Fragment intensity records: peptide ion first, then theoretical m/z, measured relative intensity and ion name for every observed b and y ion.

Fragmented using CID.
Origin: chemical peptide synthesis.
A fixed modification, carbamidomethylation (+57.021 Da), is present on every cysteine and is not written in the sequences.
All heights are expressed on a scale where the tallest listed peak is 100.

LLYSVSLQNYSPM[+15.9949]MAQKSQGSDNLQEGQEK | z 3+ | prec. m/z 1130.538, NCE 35
> 390.239|2 b3
> 461.235|4 y4
> 477.271|2 b4
> 530.749|2 y9^2+
> 576.339|4 b5
> 590.278|5 y5
> 663.371|2 b6
> 710.321|2 y13^2+
> 718.337|6 y6
> 774.368|21 y14^2+
> 776.455|6 b7
> 831.421|6 y7
> 838.398|6 y15^2+
> 873.916|15 y16^2+
> 904.514|3 b8
> 939.437|15 y17^2+
> 945.464|11 y8
> 985.989|3 b17^2+
> 1012.954|4 y18^2+
> 1018.557|6 b9
> 1029.505|8 b18^2+
> 1060.491|7 y9
> 1061.481|80 y19^2+
> 1093.535|9 b19^2+
> 1104.997|85 y20^2+
> 1122.045|2 b20^2+
> 1147.523|6 y10
> 1165.561|4 b21^2+
> 1181.620|10 b10
> 1186.528|34 y21^2+
> 1204.544|20 y11
> 1223.075|1 b22^2+
> 1243.550|57 y22^2+
> 1268.652|8 b11
> 1280.096|1 b23^2+
> 1307.579|40 y23^2+
> 1332.603|7 y12
> 1336.638|6 b24^2+
> 1364.121|29 y24^2+
> 1365.705|9 b12
> 1400.668|12 b25^2+
> 1407.637|100 y25^2+
> 1419.635|10 y13
> 1457.171|21 y26^2+
> 1465.189|10 b26^2+
> 1500.687|25 y27^2+
> 1512.740|2 b13
> 1557.729|3 b28^2+
> 1582.219|11 y28^2+
> 1622.250|5 b29^2+
> 1643.781|2 b14
> 1714.818|2 b15
> 1842.876|3 b16

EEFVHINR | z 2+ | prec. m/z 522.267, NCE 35
> 175.119|4 y1
> 259.092|12 b2
> 270.156|24 y4^2+
> 289.162|27 y2
> 319.690|8 y5^2+
> 393.224|48 y6^2+
> 402.246|46 y3
> 406.161|18 b3
> 457.746|100 y7^2+
> 505.229|17 b4
> 539.305|95 y4
> 638.373|30 y5
> 642.288|12 b5
> 755.372|10 b6
> 785.442|23 y6
> 869.415|3 b7

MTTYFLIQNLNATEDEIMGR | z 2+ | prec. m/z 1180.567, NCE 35
> 363.181|15 y3
> 476.265|11 y4
> 497.206|1 b4
> 568.256|2 y10^2+
> 605.308|13 y5
> 644.275|3 b5
> 720.334|27 y6
> 757.359|10 b6
> 849.377|30 y7
> 858.933|1 y15^2+
> 870.443|16 b7
> 932.467|7 y16^2+
> 950.425|64 y8
> 998.502|13 b8
> 1013.999|5 y17^2+
> 1021.462|45 y9
> 1064.523|4 y18^2+
> 1112.544|13 b9
> 1115.046|4 y19^2+
> 1135.505|100 y10
> 1225.629|37 b10
> 1248.589|34 y11
> 1339.672|12 b11
> 1362.632|60 y12
> 1410.709|31 b12
> 1490.690|64 y13
> 1511.756|10 b13
> 1603.774|32 y14
> 1640.799|6 b14
> 1716.859|12 y15
> 1755.826|3 b15
> 1863.927|4 y16
> 1884.868|6 b16
> 1997.953|10 b17

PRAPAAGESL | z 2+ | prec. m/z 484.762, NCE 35
> 219.134|32 y2
> 254.161|7 b2
> 311.177|3 b7^2+
> 325.198|6 b3
> 348.177|2 y3
> 375.698|23 b8^2+
> 405.198|12 y4
> 419.214|97 b9^2+
> 476.235|100 y5
> 493.288|13 b5
> 564.325|27 b6
> 621.347|8 b7
> 644.325|5 y7
> 715.362|6 y8
> 750.389|55 b8
> 837.421|12 b9

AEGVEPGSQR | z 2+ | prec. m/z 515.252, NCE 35
> 201.087|13 b2
> 258.108|9 b3
> 303.178|2 y2
> 337.167|2 y6^2+
> 357.177|23 b4
> 386.701|1 y7^2+
> 390.210|1 y3
> 415.212|16 y8^2+
> 447.231|2 y4
> 479.733|4 y9^2+
> 486.219|42 b5
> 544.284|100 y5
> 673.326|62 y6
> 772.395|3 y7
> 829.416|26 y8

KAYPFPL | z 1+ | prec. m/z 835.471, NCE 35
> 363.203|11 b3
> 376.223|7 y3
> 460.255|7 b4
> 473.276|56 y4
> 607.324|100 b5
> 636.339|46 y5
> 704.377|11 b6
> 707.376|4 y6